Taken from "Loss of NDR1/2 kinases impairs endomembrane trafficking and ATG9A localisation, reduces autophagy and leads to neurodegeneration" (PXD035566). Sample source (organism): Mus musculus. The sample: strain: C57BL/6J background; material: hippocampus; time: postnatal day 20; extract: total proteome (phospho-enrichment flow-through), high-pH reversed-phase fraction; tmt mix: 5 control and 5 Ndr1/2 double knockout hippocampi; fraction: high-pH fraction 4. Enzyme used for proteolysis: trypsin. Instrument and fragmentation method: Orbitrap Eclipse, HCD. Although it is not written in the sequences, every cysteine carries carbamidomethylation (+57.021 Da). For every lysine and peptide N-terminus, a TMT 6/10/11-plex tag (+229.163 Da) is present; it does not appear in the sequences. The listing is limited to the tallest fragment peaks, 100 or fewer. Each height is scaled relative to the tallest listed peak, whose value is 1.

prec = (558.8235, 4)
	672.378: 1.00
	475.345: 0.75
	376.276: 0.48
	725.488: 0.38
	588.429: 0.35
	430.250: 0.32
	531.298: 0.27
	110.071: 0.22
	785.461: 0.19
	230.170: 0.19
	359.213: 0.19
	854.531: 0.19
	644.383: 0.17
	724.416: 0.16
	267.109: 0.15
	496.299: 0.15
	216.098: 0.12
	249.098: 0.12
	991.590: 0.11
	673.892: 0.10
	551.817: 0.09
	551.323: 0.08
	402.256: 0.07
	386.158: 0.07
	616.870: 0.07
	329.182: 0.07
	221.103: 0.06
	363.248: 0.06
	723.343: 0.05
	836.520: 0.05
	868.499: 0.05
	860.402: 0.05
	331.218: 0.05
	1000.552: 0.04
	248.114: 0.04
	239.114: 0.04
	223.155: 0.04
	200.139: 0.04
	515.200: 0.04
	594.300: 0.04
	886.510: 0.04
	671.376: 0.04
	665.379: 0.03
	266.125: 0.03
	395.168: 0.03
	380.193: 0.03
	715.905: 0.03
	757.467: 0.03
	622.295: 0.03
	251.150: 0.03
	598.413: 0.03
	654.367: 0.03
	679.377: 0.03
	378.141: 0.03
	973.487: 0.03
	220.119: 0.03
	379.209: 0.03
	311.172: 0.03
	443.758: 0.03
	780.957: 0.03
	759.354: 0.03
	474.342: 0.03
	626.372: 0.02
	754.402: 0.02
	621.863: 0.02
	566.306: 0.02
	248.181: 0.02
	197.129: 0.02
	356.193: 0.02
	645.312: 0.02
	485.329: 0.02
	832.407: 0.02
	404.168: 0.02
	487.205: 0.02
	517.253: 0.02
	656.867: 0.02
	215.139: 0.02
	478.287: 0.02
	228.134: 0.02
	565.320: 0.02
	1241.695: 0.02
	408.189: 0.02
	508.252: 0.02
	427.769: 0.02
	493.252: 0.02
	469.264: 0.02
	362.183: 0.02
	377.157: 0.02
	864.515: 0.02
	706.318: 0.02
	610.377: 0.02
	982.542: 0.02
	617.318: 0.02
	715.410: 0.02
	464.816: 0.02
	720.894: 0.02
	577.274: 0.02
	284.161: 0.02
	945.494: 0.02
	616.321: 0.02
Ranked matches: {"EAELLTNLQHEHIVK": "high, 99%"}
Calculated monoisotopic mass: 2231.2680 Da | Precursor error: -1.4 ppm | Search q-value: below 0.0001 | Measured neutral mass: 2231.265 Da
Fragment matches: 672.378: b4; 475.345: y2; 376.276: y1; 725.488: y4; 588.429: y3; 430.250: b2; 531.298: a3; 110.071: imm H; 785.461: b5; 230.170: cleaved tag; 359.213: b1; 854.531: y5; 644.383: a4; 724.416: y10^2+; 267.109: int(HE); 496.299: y6^2+; 216.098: int(TN); 249.098: int(HE-H2O); 991.590: y6; 673.892: y9^2+; 551.817: y7-NH3^2+; 551.323: y7-H2O^2+; 402.256: a2; 386.158: int(HEH-H2O); 616.870: y8^2+; 329.182: int(LTN); 363.248: y4^2+; 836.520: y5-H2O; 868.499: b6-H2O; 331.218: a1; 1000.552: b7; 239.114: int(HE-CO); 223.155: int(HI-CO); 200.139: int(NL-CO); 886.510: b6; 665.379: y9-NH3^2+; 266.125: int(QH); 395.168: int(QHE); 380.193: int(EHI); 715.905: y10-NH3^2+; 757.467: a5; 251.150: int(HI); 654.367: b4-H2O; 379.209: int(LQH); 311.172: int(LTN-H2O); 780.957: y11^2+; 754.402: b11^2+; 197.129: int(LT-H2O); 356.193: int(NLQ); 404.168: int(HEH); 517.253: int(HEHI); 215.139: int(LT); 228.134: int(NL); 1241.695: b9; 508.252: int(LQHE); 427.769: y5^2+; 493.252: int(NLQH); 362.183: int(EHI-H2O); 377.157: int(QHE-H2O); 982.542: b7-H2O; 715.410: y10-H2O^2+